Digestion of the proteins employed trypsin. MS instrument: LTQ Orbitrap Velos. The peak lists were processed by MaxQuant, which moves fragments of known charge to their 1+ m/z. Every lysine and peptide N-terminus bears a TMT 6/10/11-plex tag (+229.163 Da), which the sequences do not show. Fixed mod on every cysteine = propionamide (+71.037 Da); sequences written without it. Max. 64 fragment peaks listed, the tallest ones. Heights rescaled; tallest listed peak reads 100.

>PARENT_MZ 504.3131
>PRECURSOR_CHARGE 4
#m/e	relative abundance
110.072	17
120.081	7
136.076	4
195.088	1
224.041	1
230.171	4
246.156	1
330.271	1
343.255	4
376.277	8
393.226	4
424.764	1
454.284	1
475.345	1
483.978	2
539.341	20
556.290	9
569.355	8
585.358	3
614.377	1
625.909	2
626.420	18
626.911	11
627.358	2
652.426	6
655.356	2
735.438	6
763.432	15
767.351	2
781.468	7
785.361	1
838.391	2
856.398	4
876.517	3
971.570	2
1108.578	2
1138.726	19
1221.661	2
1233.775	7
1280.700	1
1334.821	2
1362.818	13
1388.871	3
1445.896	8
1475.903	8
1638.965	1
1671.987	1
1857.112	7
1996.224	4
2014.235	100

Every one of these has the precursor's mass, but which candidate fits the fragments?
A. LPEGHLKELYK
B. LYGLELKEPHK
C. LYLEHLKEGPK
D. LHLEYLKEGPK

The answer is A.

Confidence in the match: near certain, 99%
Labelled peaks:
* 110.07 = imm(H)
* 136.08 = imm(Y)
* 195.09 = internal GH
* 230.17 = tag ion
* 343.26 = b1
* 376.28 = y1
* 539.34 = y2
* 569.36 = b3
* 652.43 = y3
* 735.44 = a5
* 763.43 = b5
* 781.47 = y4
* 876.52 = b6
* 1138.73 = y5
* 1233.78 = b7
* 1334.82 = a8
* 1362.82 = b8
* 1388.87 = y7
* 1445.90 = y8
* 1475.90 = b9
* 1638.97 = b10
* 1671.99 = y10
* 2014.24 = precursor